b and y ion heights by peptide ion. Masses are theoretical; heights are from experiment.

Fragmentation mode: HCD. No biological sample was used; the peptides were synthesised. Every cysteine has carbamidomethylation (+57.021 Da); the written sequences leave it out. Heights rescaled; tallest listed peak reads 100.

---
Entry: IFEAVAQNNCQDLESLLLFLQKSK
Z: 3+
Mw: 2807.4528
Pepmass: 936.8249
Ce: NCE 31
mz: [147.11, 234.14, 261.16, 362.24, 390.20, 461.24, 490.30, 560.31, 603.38, 631.34, 750.45, 759.40, 831.48, 863.53, 911.49, 968.51, 976.62, 1025.54, 1089.56, 1125.08, 1174.62, 1210.14, 1305.78, 1418.86, 1533.89]
int: [18.8, 12.0, 100.0, 22.8, 72.2, 68.2, 29.2, 24.6, 39.9, 10.0, 54.2, 5.8, 9.4, 39.5, 13.3, 17.2, 22.8, 28.7, 14.4, 65.4, 12.6, 11.7, 15.2, 9.6, 10.8]
ann: ["y1", "y2", "b2", "y3", "b3", "b4", "y4", "b5", "y5", "b6", "y6", "b7", "y14²⁺", "y7", "y15²⁺", "y16²⁺", "y8", "y17²⁺", "y18²⁺", "y19²⁺", "y20²⁺", "y21²⁺", "y11", "y12", "y13"]

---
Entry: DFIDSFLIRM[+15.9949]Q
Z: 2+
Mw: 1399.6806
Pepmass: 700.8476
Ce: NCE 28
mz: [147.08, 263.10, 294.11, 338.69, 376.19, 450.21, 491.21, 563.30, 569.80, 578.25, 676.38, 725.31, 823.45, 838.40, 910.48, 951.48, 1025.51, 1107.58, 1138.59, 1254.62]
int: [4.3, 100.0, 7.5, 0.9, 20.4, 53.6, 12.9, 49.0, 4.2, 9.7, 71.5, 9.2, 38.3, 6.8, 45.3, 1.0, 67.5, 6.8, 17.9, 1.8]
ann: ["y1", "b2", "y2", "y5²⁺", "b3", "y3", "b4", "y4", "y9²⁺", "b5", "y5", "b6", "y6", "b7", "y7", "b8", "y8", "b9", "y9", "b10"]

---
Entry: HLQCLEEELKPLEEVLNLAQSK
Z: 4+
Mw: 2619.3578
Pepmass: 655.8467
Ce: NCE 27
mz: [147.11, 234.14, 251.15, 326.67, 330.69, 362.20, 387.23, 391.19, 433.24, 455.71, 539.24, 546.32, 583.62, 652.32, 660.37, 689.35, 730.05, 734.92, 745.89, 773.45, 781.37, 796.41, 810.41, 872.52, 874.93, 920.51, 924.46, 981.01, 985.03, 1038.03, 1039.45, 1152.54, 1280.63]
int: [2.4, 8.9, 2.3, 2.8, 4.1, 6.9, 11.4, 2.8, 30.1, 2.4, 10.6, 20.2, 2.6, 12.2, 67.2, 3.7, 4.6, 2.4, 8.1, 38.8, 10.7, 3.5, 21.0, 5.1, 100.0, 5.9, 64.8, 8.1, 2.8, 11.0, 8.0, 24.9, 4.1]
ann: ["y1", "y2", "b2", "b5²⁺", "y6²⁺", "y3", "y7²⁺", "b6²⁺", "y4", "b7²⁺", "b4", "y5", "b14³⁺", "b5", "y6", "b11²⁺", "b18³⁺", "y13²⁺", "b12²⁺", "y7", "b6", "b20³⁺", "b13²⁺", "y8", "b14²⁺", "y16²⁺", "b15²⁺", "b16²⁺", "y17²⁺", "b17²⁺", "b8", "b9", "b10"]

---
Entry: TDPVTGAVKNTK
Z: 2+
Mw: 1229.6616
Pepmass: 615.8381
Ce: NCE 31
mz: [147.11, 217.08, 248.16, 314.13, 359.22, 362.20, 409.74, 413.20, 459.27, 490.30, 507.80, 514.25, 565.31, 589.37, 642.31, 660.40, 717.43, 741.38, 818.47, 869.47, 917.54, 983.52, 1014.59, 1084.56, 1129.62]
int: [3.2, 7.6, 1.9, 6.8, 0.3, 3.9, 6.0, 4.6, 3.2, 5.7, 100.0, 1.9, 5.1, 3.9, 1.3, 2.6, 16.6, 0.8, 40.1, 0.5, 6.6, 0.5, 10.2, 0.6, 0.2]
ann: ["y1", "b2", "y2", "b3", "y7²⁺", "y3", "y8²⁺", "b4", "y9²⁺", "y4", "y10²⁺", "b5", "y11²⁺", "y5", "b7", "y6", "y7", "b8", "y8", "b9", "y9", "b10", "y10", "b11", "y11"]

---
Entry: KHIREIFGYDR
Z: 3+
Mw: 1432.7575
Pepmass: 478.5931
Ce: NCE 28
mz: [175.12, 266.16, 329.15, 332.70, 389.24, 453.21, 462.77, 510.23, 528.27, 584.81, 630.33, 653.34, 657.30, 899.43]
int: [8.5, 2.0, 1.7, 1.2, 4.4, 1.0, 4.7, 9.1, 4.8, 36.9, 4.0, 100.0, 8.6, 1.3]
ann: ["y1", "b2", "y5²⁺", "b5²⁺", "b6²⁺", "y3", "b7²⁺", "y4", "y8²⁺", "y9²⁺", "b10²⁺", "y10²⁺", "y5", "y7"]

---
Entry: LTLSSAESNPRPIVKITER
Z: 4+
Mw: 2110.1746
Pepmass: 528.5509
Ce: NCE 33
mz: [175.12, 215.14, 405.21, 518.29, 537.31, 566.32, 595.33, 604.88, 633.02, 646.39, 661.90, 705.41, 769.94, 805.45, 848.97, 892.49, 955.59]
int: [17.2, 31.2, 9.0, 9.5, 10.3, 15.2, 25.1, 31.1, 5.9, 4.0, 15.9, 55.7, 43.8, 48.6, 67.0, 100.0, 5.7]
ann: ["y1", "b2", "y3", "y4", "y14³⁺", "y15³⁺", "y16³⁺", "y10²⁺", "y17³⁺", "y5", "y11²⁺", "y12²⁺", "y13²⁺", "y14²⁺", "y15²⁺", "y16²⁺", "y8"]

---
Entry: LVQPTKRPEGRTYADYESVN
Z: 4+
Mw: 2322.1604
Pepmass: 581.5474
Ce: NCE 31
mz: [133.06, 213.16, 232.13, 341.22, 412.26, 533.30, 571.64, 626.00, 669.01, 698.02, 731.04, 856.96, 938.49, 1003.01, 1046.53]
int: [100.0, 32.7, 3.4, 25.8, 2.0, 0.9, 34.8, 34.8, 80.1, 97.6, 2.7, 15.6, 5.5, 21.0, 30.1]
ann: ["y1", "b2", "y2", "b3", "b7²⁺", "b14³⁺", "b15³⁺", "b16³⁺", "b17³⁺", "b18³⁺", "b19³⁺", "b15²⁺", "b16²⁺", "b17²⁺", "b18²⁺"]

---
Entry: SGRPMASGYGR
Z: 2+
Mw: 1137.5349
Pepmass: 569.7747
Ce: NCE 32
mz: [145.06, 175.12, 232.14, 301.16, 419.70, 452.23, 497.75, 529.26, 539.26, 600.29, 610.29, 687.32, 741.33, 744.35, 838.39, 907.41, 964.43]
int: [5.8, 18.2, 2.3, 63.1, 24.4, 4.6, 3.5, 2.7, 8.7, 3.1, 16.5, 4.2, 8.5, 13.8, 100.0, 13.5, 13.8]
ann: ["b2", "y1", "y2", "b3", "y8²⁺", "y4", "y9²⁺", "b5", "y5", "b6", "y6", "b7", "y7", "b8", "y8", "b9", "b10"]

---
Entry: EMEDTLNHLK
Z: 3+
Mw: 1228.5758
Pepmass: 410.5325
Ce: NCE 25
mz: [147.11, 199.13, 256.15, 260.20, 261.09, 312.70, 363.22, 397.26, 420.73, 485.25, 505.16, 511.30, 550.77, 606.21, 624.38, 725.43, 840.46, 969.50]
int: [33.0, 1.8, 9.3, 27.8, 8.3, 28.2, 58.5, 20.7, 100.0, 98.6, 1.1, 68.0, 15.7, 2.2, 39.7, 22.6, 10.8, 2.5]
ann: ["y1", "y3²⁺", "y4²⁺", "y2", "b2", "y5²⁺", "y6²⁺", "y3", "y7²⁺", "y8²⁺", "b4", "y4", "y9²⁺", "b5", "y5", "y6", "y7", "y8"]

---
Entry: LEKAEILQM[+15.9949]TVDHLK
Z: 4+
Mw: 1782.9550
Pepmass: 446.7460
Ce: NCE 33
mz: [147.11, 243.13, 260.20, 306.18, 342.70, 356.70, 371.23, 397.26, 399.24, 430.22, 442.27, 512.28, 550.79, 571.31, 611.35, 684.39, 707.37, 712.40, 771.42, 797.48, 859.43]
int: [100.0, 47.2, 49.6, 9.5, 7.8, 6.7, 13.0, 54.2, 8.2, 11.1, 42.8, 80.4, 8.6, 78.7, 43.9, 73.9, 10.4, 51.0, 4.8, 9.9, 27.1]
ann: ["y1", "b2", "y2", "y5²⁺", "b6²⁺", "y6²⁺", "b3", "y3", "b7²⁺", "y7²⁺", "b4", "y4", "y9²⁺", "b5", "y5", "b6", "y12²⁺", "y6", "y13²⁺", "b7", "y7"]